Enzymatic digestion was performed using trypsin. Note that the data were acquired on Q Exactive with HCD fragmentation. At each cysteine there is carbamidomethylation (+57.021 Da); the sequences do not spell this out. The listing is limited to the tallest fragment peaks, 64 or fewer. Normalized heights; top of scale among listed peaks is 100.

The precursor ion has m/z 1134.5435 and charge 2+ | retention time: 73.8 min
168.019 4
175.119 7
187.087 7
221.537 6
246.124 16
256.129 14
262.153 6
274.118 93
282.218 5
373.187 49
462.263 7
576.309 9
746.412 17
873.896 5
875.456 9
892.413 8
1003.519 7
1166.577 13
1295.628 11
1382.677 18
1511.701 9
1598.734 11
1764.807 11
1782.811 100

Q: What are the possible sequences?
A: SWVLPSSESEYQEGINSLSR
Confidence: 0.99

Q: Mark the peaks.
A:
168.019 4 n/a
175.119 7 y1
187.087 7 n/a
221.537 6 n/a
246.124 16 a2
256.129 14 n/a
262.153 6 y2
274.118 93 b2
282.218 5 n/a
373.187 49 b3
462.263 7 y4
576.309 9 y5
746.412 17 y7
873.896 5 n/a
875.456 9 y8
892.413 8 n/a
1003.519 7 y9
1166.577 13 y10
1295.628 11 y11
1382.677 18 y12
1511.701 9 y13
1598.734 11 y14
1764.807 11 y16-H2O
1782.811 100 y16

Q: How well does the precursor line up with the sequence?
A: We calculate m/z 1134.5426, so the error is +0.8 ppm.

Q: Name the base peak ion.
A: mz=1782.811; ion=y16; description=the last 16 residues (PSSESEYQEGINSLSR), charge 1+

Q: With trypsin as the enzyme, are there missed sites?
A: There are none.